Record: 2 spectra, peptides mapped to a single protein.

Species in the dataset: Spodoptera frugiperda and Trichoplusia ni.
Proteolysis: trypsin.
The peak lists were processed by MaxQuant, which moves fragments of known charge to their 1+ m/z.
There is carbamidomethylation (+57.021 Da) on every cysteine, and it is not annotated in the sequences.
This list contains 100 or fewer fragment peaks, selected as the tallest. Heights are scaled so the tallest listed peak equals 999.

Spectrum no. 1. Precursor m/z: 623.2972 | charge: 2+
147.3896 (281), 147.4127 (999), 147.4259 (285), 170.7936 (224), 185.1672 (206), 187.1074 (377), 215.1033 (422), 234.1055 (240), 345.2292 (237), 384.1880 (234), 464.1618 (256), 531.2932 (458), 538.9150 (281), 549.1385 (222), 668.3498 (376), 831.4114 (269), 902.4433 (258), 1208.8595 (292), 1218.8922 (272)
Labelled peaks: 345.2292 is y3, 531.2932 is y5, 668.3498 is y6, 831.4114 is y7, 902.4433 is y8, 215.1033 is b2, 187.1074 is a2
Likeliest peptide: DVEAYHADVAR, probability 0.99

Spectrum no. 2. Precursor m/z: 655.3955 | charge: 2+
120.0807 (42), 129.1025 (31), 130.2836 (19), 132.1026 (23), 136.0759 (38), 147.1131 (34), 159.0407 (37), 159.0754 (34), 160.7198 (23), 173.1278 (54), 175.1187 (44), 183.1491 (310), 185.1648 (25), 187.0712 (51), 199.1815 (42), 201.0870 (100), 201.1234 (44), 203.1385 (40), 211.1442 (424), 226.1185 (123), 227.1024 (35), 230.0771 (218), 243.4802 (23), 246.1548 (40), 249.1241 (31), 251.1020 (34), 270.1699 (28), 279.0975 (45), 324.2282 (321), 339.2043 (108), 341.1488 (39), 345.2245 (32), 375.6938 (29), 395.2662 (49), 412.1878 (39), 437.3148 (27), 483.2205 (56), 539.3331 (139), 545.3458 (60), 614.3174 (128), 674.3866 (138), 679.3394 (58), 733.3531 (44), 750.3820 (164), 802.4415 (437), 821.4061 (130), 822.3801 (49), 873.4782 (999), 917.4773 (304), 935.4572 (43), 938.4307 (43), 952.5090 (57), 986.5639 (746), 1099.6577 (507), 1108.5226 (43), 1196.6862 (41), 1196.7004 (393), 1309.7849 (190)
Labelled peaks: 175.1187 is y1, 246.1548 is y2, 345.2245 is y3, 545.3458 is y5, 674.3866 is y6, 802.4415 is y7, 873.4782 is y8, 986.5639 is y9, 1196.7004 is y11, 211.1442 is b2, 324.2282 is b3, 437.3148 is b4, 183.1491 is a2, 1309.7849 is p, 173.1278 is int(SL-28), 201.1234 is int(SL), 395.2662 is int(PLLA)
Likeliest peptide: LPLLAQESLVAR, probability 0.99

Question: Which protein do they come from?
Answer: Kelch-like protein diablo (LOC113506599, A0A7E5WYA2, Trichoplusia ni).

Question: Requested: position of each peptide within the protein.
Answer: LPLLAQESLVAR (249-260), DVEAYHADVAR (326-336).

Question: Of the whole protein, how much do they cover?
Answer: That is 23 of 599 residues, so 4%.